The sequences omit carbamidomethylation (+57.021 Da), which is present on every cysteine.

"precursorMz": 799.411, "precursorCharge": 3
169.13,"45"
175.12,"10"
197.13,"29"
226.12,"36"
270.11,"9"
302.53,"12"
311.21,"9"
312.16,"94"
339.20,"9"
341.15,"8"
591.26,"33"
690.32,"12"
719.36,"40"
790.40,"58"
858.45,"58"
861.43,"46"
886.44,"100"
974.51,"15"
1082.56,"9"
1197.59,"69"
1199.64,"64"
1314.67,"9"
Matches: {"FRDGDVPVPVDPGALAAGESEAVK": "fairly confident, 90%"}
Elemental formula: C105H166N28O36
Calculated monoisotopic mass: 2395.2020 Da
Explained intensity: 96%
Bonds covered: 9 of 23
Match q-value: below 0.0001
Neutral mass: 2395.211 Da
Order not fixed by the main ion series: F1-D5, P7-V8, P9-V10, P12-A14, G18-K24
Marked peaks: 719.36 y7+ | 790.40 y8+ | 861.43 y9+ | 974.51 y10+ | 1199.64 y13+ | 1314.67 y14+ | 591.26 b5+ | 690.32 b6+ | 886.44 b8+ | 1082.56 b10+ | 1197.59 b11+ | 858.45 a8+ | 169.13 int. VP-CO | 197.13 int. VP | 226.12 int. PGA | 270.11 int. DPG | 312.16 int. DVP | 339.20 int. PGAL | 341.15 int. DPGA

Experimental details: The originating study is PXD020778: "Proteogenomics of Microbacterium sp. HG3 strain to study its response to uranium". Species: Microbacterium sp. For digestion, trypsin was used. Measured on Q Exactive HF.